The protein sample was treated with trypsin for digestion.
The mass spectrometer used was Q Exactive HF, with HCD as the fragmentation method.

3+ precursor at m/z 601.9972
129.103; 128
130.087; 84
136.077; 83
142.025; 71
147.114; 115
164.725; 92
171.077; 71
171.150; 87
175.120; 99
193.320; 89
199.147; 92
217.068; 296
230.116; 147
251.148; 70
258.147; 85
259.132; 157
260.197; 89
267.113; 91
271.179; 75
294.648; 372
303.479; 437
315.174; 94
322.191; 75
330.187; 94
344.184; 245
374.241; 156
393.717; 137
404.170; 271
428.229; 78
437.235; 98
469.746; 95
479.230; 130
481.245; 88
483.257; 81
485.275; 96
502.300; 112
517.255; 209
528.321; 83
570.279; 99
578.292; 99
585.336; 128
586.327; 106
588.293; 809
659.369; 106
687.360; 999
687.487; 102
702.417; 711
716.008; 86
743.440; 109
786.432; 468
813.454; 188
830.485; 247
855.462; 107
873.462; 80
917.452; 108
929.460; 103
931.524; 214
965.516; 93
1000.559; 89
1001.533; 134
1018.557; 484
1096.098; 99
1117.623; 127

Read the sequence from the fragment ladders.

Since the precursor at m/z 601.9972 has charge 3+, its neutral mass is 1802.970 Da.

Reading the y ions from the C-terminus, with water plus a proton (19.018) as the start:
y1 147.114: +128.096 = K
y2 260.197: +113.083 = L/I
y3 374.241: +114.044 = N
y4 502.300: +128.059 = Q
y6 702.417: +200.117 = possibly L/I + S, or T + V
y7 830.485: +128.068 = Q
y8 931.524: +101.039 = T
y9 1018.557: +87.033 = S
y10 1117.623: +99.066 = V
MH+ - last y ion: 686.35 = a gap, left open

The b ladder begins at 1.007 (a proton) and is read from the N-terminus:
b2 267.113: +266.106 = possibly E + H
b3 404.170: +137.057 = H
b4 517.255: +113.085 = L/I
b5 588.293: +71.038 = A
b6 687.360: +99.067 = V
b7 786.432: +99.072 = V
b8 873.462: +87.030 = S

These singly charged ions give only part of the sequence: [gap 266.106]HLAVVSTQ[gap 200.117]QNLK. Mass does not tell L from I, so L stands for either.

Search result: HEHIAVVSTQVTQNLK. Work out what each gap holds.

Gap 266.106 -> HE (266.102)
Gap 200.117 -> VT (200.116)
The whole peptide comes to 1802.964 Da, against 1802.970 measured.

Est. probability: 99%
Peak assignments: y1-H2O = 129.103; y1-NH3 = 130.087; y1 = 147.114; internal VV-CO = 171.150; internal VV = 199.147; internal TQ = 230.116; b4++ = 259.132; y2 = 260.197; b2 = 267.113; b5++ = 294.648; internal HIA = 322.191; b6++ = 344.184; y3 = 374.241; b7++ = 393.717; b3 = 404.170; b8-H2O++ = 428.229; b8++ = 437.235; y4-NH3 = 485.275; y4 = 502.300; b4 = 517.255; b5-H2O = 570.279; y5-H2O = 585.336; y5-NH3 = 586.327; b5 = 588.293; a6 = 659.369; b6 = 687.360; y6 = 702.417; b7 = 786.432; y7-NH3 = 813.454; y7 = 830.485; b8 = 873.462; y8 = 931.524; y9-NH3 = 1001.533; y9 = 1018.557; y10 = 1117.623